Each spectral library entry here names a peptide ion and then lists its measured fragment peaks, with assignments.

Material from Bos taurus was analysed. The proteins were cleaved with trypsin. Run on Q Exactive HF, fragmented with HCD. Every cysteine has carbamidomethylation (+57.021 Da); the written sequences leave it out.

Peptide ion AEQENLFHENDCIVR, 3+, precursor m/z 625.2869
[
216.034   1.00
211.144   0.41
926.496   0.40
828.881   0.33 y13-NH3++
173.092   0.33 a2
201.087   0.29 b2
200.139   0.25
521.739   0.21 y8++
147.113   0.21
175.119   0.20 y1
838.397   0.20 y13++ 2nd isotope
905.419   0.19 y7
577.307   0.19
616.292   0.19
607.311   0.18
773.360   0.16 y12++
636.785   0.16
562.299   0.15
1022.520   0.15
878.459   0.14
553.257   0.14
324.229   0.14
228.134   0.14
201.123   0.14
303.968   0.14
841.381   0.14
304.008   0.13
837.890   0.13 y13++ isotope
776.379   0.13 y6
595.275   0.13 y9++
215.139   0.13
259.093   0.13
155.081   0.12
183.150   0.12
608.306   0.12
547.300   0.12 y4
262.139   0.12
837.382   0.12 y13++
791.419   0.12
892.490   0.11
906.437   0.11
828.395   0.11 y13-H2O++
1042.472   0.11 y8
361.207   0.11
464.237   0.11
764.372   0.10
265.117   0.10
478.253   0.10
552.924   0.10
805.442   0.10
185.166   0.09
1189.544   0.09 y9
241.080   0.09
329.093   0.09
709.338   0.09
171.112   0.09
240.098   0.09
706.417   0.09
300.154   0.09
199.180   0.09
827.383   0.08
552.581   0.08
232.112   0.08
576.819   0.08
329.141   0.08 b3
258.151   0.08
692.811   0.08
227.176   0.08
794.328   0.08
243.135   0.08
311.175   0.08
860.113   0.08
893.469   0.08
346.176   0.07
]
Assignment confidence: confident, 99%

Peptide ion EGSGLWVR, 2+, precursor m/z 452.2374
[
460.266   1.00 y3
215.986   0.76
175.119   0.57 y1
442.753   0.44
475.305   0.38
274.186   0.38 y2
313.114   0.30 b4-H2O
588.270   0.26
659.426   0.26
375.233   0.23
474.303   0.23
573.351   0.21 y4
303.994   0.21
267.109   0.19
295.102   0.19
398.204   0.19
630.372   0.18 y5
572.309   0.18
147.113   0.15
774.435   0.15
201.123   0.14
187.108   0.14
536.770   0.14
707.360   0.12
717.403   0.12 y6
185.164   0.12
587.388   0.12
169.061   0.11 b2-H2O
658.426   0.10
143.118   0.10
380.194   0.09
175.090   0.09
215.138   0.09
181.061   0.09
426.194   0.09 b5-H2O
159.091   0.08 immonium W
422.712   0.08
444.284   0.08
448.234   0.08
383.192   0.08
588.375   0.08
515.767   0.07
199.180   0.07
775.180   0.07
149.071   0.07
721.336   0.07
642.386   0.07
198.087   0.07
272.172   0.07
157.133   0.07
395.193   0.07
173.128   0.07
256.091   0.07 b3-H2O
303.959   0.06
285.114   0.06
461.202   0.06
662.338   0.06
152.398   0.05
244.091   0.05
354.189   0.05
176.612   0.05
213.032   0.05
156.079   0.05
]
Assignment confidence: confident, 99%

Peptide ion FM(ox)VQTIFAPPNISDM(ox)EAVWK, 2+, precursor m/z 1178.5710
[
1402.668   1.00 y12
1830.950   0.77
1829.972   0.47
413.276   0.44
314.207   0.40
1338.669   0.31 y12-CH4SO
1620.782   0.24 y14
915.978   0.22
1473.707   0.21 y13
1828.976   0.21
1831.912   0.18
295.110   0.17 b2
1305.619   0.16 y11
303.999   0.14
915.484   0.13
1234.619   0.12
1233.626   0.11
395.263   0.10
936.465   0.09 b8-H2O
394.180   0.09 b3
718.359   0.09 b6-H2O
1070.483   0.09
201.123   0.09
214.086   0.09
653.320   0.08 y11++
605.274   0.08 b5-H2O
522.236   0.08 b4
1733.860   0.08 y15
779.379   0.08 y6
1334.686   0.08
1556.772   0.07 y14-CH4SO
385.280   0.07
526.357   0.07
623.285   0.07 b5
823.377   0.07
972.519   0.07
708.383   0.07
981.452   0.07 y8
1578.680   0.07
954.471   0.07 b8
709.342   0.07
808.401   0.07
333.192   0.07 y2
1333.679   0.06
736.370   0.06 b6
1410.700   0.06 y13-CH4SO isotope
375.169   0.06 int. M(ox)VQ
1405.704   0.06
1475.686   0.06
1378.579   0.06
1812.923   0.06
1834.872   0.06 y16
1385.669   0.06 y12-H2O isotope
1006.485   0.06
1409.705   0.06 y13-CH4SO
890.474   0.06 b8-CH4SO
1835.903   0.06
1377.582   0.05
1332.673   0.05
311.171   0.05 int. VQT-H2O
1232.601   0.05
1379.602   0.05
175.119   0.05
1384.660   0.05 y12-H2O
1217.564   0.05
1242.617   0.05
1944.035   0.05
734.409   0.05
562.302   0.05
1048.542   0.05
185.165   0.05
789.395   0.05
212.103   0.05
1208.571   0.05 y10
865.427   0.05 b7-H2O
1226.591   0.05
906.977   0.05
296.197   0.04
1517.789   0.04
612.282   0.04
883.444   0.04 b7
872.470   0.04
498.364   0.04
1832.948   0.04
497.263   0.04
590.297   0.04
1119.562   0.04
977.506   0.04
491.230   0.04
147.112   0.04 y1
155.845   0.04
329.185   0.04 int. VQT
1943.004   0.04
855.433   0.04
523.304   0.04
1078.612   0.04
411.211   0.04
891.448   0.04
1193.598   0.04
733.414   0.03
]
Assignment confidence: confident, 99%